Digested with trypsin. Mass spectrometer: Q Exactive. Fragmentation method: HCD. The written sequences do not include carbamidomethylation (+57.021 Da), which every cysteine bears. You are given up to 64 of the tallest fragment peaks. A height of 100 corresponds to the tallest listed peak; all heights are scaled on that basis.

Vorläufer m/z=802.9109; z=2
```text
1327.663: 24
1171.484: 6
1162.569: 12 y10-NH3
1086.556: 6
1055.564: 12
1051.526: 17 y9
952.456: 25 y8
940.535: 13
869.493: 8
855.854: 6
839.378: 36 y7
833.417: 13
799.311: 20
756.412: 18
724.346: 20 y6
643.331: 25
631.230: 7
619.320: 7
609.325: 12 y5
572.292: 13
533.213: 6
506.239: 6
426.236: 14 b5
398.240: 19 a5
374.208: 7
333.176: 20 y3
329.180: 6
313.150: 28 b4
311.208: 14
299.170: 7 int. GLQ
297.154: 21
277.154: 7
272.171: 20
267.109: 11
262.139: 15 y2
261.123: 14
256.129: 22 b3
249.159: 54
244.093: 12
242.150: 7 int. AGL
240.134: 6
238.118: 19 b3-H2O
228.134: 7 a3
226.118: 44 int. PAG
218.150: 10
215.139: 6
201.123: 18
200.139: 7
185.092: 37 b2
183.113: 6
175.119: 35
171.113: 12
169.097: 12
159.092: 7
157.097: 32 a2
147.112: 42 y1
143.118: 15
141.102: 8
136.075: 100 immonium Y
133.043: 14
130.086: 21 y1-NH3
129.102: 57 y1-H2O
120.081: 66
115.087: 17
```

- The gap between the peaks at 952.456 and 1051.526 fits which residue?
  Subtraction gives 99.070, which matches the residue mass of valine (V) (99.068).

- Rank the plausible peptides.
  SPAGLQVLN(deam)DYLADK
Posterior probability: 99%

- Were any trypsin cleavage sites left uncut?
  Zero.